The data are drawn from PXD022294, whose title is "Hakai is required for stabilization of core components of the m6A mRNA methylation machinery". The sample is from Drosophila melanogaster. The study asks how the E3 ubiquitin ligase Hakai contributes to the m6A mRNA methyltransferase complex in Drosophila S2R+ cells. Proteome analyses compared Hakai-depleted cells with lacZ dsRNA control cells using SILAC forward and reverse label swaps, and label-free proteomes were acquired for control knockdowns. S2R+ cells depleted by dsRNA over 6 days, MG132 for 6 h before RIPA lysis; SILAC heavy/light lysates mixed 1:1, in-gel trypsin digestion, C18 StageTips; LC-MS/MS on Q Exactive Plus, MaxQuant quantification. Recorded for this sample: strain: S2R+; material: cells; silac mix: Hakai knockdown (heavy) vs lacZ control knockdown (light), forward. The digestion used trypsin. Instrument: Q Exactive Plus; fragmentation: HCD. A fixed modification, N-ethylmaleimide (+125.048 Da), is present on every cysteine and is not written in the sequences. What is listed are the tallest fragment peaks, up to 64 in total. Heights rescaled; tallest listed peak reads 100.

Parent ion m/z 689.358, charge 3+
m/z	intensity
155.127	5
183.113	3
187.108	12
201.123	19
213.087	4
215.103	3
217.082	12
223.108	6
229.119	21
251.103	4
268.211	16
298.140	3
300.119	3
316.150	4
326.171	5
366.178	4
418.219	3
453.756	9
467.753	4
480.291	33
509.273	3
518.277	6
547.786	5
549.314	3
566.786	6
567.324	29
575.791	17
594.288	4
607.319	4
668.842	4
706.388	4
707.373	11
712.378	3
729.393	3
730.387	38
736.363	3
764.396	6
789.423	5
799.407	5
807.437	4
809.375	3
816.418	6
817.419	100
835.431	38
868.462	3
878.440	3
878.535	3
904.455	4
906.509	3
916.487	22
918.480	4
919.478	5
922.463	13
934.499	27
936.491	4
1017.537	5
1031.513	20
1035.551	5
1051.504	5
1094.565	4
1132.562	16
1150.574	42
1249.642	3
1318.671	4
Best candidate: VELDHLGAVTDVSYSPDLK(+8.01), probability 99%
Modified residues: a heavy SILAC label on K19
Chemical formula: C85[13C]6H144N20[15N]2O32
Calculated monoisotopic mass: 2065.0459 Da
Explained intensity: 88%
Assigned peaks: y1 at 155.127, y2 at 268.211, y4 at 480.291, y5 at 567.324, y6 at 730.387, y7 at 817.419, y8 at 916.487, y9 at 1031.513, y10 at 1132.562, y10++ at 566.786, y17++ at 919.478, b2 at 229.119, b5 at 594.288, b6 at 707.373, b7 at 764.396, b8 at 835.431, b8++ at 418.219, b9 at 934.499, b9++ at 467.753, b10 at 1035.551, b10++ at 518.277, b11 at 1150.574, b11++ at 575.791, b12 at 1249.642, b13++ at 668.842, y5-H2O at 549.314, y6-H2O at 712.378, y7-H2O at 799.407, y11-H2O++ at 607.319, b10-H2O at 1017.537, b10-H2O++ at 509.273, b13-H2O at 1318.671, a2 at 201.123, a8 at 807.437, a9 at 906.509, int. VS at 187.108, int. PD at 213.087, int. DV at 215.103, int. TD at 217.082, int. SY-CO at 223.108, int. SY at 251.103, int. VTD-H2O at 298.140, int. SPD at 300.119, int. VTD at 316.150, int. PDL at 326.171, int. LDH at 366.178